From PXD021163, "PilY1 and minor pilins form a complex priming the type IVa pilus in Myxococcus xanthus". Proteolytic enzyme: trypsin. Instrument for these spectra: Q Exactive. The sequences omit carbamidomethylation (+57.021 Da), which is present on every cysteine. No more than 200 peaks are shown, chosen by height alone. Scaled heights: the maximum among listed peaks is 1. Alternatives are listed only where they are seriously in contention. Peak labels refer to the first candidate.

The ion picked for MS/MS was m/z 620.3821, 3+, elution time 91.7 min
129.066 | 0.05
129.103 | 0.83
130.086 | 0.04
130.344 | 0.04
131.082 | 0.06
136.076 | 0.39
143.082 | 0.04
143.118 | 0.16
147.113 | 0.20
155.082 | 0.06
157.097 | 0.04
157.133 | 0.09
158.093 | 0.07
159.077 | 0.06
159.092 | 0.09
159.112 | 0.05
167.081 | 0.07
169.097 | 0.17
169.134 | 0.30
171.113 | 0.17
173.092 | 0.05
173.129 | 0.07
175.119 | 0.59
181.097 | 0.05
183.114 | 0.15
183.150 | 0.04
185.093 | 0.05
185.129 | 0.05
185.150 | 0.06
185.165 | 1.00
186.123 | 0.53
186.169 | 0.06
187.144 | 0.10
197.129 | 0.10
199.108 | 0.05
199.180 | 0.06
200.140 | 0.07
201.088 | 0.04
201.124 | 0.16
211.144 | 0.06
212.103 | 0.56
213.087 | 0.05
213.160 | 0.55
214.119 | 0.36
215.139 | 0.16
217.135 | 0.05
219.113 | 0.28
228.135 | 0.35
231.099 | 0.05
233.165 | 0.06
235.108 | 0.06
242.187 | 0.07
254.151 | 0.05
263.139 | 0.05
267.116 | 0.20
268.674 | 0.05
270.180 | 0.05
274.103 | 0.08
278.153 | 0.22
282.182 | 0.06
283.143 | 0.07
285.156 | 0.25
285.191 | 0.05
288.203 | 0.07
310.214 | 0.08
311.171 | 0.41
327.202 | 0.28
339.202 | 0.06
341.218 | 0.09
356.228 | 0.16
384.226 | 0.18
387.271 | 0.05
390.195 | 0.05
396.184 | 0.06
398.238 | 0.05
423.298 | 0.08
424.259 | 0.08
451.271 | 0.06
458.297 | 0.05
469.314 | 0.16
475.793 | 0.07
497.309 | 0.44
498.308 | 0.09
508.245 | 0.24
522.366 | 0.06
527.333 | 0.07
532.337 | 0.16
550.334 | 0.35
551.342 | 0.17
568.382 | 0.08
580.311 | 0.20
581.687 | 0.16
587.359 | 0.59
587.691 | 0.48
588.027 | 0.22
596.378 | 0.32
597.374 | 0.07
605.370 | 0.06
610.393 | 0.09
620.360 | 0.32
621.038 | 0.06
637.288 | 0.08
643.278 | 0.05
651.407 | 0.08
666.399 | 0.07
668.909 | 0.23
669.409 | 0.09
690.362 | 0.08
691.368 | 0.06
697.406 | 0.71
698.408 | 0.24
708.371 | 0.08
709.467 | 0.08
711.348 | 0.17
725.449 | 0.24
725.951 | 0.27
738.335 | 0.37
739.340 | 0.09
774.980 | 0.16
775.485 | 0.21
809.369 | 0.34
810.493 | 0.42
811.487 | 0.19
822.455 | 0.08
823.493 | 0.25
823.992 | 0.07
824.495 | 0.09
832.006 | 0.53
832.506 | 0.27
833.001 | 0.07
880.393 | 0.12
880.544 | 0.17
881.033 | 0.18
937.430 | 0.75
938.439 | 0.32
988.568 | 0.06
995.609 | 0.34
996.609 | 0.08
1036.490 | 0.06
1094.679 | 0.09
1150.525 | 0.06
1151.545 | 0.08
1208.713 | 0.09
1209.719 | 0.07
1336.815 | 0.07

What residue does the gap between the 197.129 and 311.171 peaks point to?
A difference of 114.042 is observed; it matches asparagine (N), residue mass 114.043.

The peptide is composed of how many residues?
Peptide length = 16 residues.

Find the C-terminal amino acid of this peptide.
Arginine, symbol R.

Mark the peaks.
* 175.119 = y1 +R
* 288.203 = y2 +I
* 387.271 = y3 +V
* 550.334 = y4 +Y
* 697.406 = y5 +F
* 810.493 = y6 +L
* 995.609 = y8 +GK
* 1094.679 = y9 +V
* 1208.713 = y10 +N
* 1336.815 = y11 +K
* 668.909 = y11++
* 725.449 = y12++ +L
* 774.980 = y13++ +V
* 832.006 = y14++ +N
* 880.544 = y15++ +P
* 587.359 = y15+++
* 197.129 = b2 +VP
* 311.171 = b3 +N
* 651.407 = b6 +VLK
* 158.093 = y1-NH3
* 823.493 = y14-NH3++
* 424.259 = b8-NH3++
* 169.134 = a2
* 285.191 = int(VGK)
* 356.228 = int(LKN)
* 136.076 = imm(Y)
* 551.342 = y4 isotope
* 587.691 = y15+++ isotope
* 588.027 = y15+++ 2nd isotope
* 669.409 = y11++ isotope
* 698.408 = y5 isotope
* 725.951 = y12++ isotope
* 775.485 = y13++ isotope
* 823.992 = y14-NH3++ isotope
* 824.495 = y14-NH3++ 2nd isotope
* 832.506 = y14++ isotope
* 833.001 = y14++ 2nd isotope
* 996.609 = y8 isotope
* 1209.719 = y10 isotope

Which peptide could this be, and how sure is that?
VPNVLKNVGKLFYVIR (very high, 99%)
Likely also present: LVGGVAVINVGAATETEMK, charge 3, m/z 620.34; its peaks: y1 147.113, b2 213.160, b3 270.180, y2 278.153, b4 327.202, b6 497.309, y4 508.245, b7 596.378, y5 637.288, y6 738.335, y7 809.369, y9 937.430